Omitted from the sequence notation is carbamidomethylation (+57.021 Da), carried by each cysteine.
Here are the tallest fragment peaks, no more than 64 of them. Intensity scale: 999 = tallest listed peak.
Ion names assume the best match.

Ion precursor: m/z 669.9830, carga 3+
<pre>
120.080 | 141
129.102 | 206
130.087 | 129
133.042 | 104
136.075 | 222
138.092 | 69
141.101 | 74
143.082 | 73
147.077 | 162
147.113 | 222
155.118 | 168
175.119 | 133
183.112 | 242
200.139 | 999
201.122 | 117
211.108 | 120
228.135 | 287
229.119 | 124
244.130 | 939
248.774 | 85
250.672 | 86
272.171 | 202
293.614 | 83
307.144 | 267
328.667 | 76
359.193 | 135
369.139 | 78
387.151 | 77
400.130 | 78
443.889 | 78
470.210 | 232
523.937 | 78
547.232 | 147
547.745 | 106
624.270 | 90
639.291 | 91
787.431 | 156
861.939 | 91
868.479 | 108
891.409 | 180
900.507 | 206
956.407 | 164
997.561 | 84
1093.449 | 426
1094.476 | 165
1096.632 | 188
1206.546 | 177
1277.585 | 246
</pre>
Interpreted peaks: 147.113 y1 +K | 307.144 y2 +C | 470.210 y3 +Y | 956.407 y7 | 1093.449 y8 +H | 547.232 y8^2+ | 1206.546 y9 +I | 1277.585 y10 +A | 639.291 y10^2+ | 228.135 b2 +NL | 129.102 y1-H2O | 130.087 y1-NH3 | 211.108 b2-NH3 | 200.139 a2 | 183.112 int. TV-H2O | 201.122 int. TV | 229.119 int. LD | 133.042 imm. C(cam) | 136.075 imm. Y
Suggested sequence: NLDSTTVAIHDEEIYCK
Posterior probability: 99%
Not ruled out: none close
Error: +0.8 ppm; Share of listed intensity explained: 52%; Backbone bonds with an ion: 8 of 16; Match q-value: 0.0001; Protein's organism: Homo sapiens; Stretches of unproven order: N1-L2, D3-V7, D11-I14

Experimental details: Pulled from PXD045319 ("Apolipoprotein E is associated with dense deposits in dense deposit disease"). The analysed material came from Homo sapiens. Experimental condition: material: laser-microdissected glomeruli (FFPE kidney biopsy). Digestion enzyme: trypsin.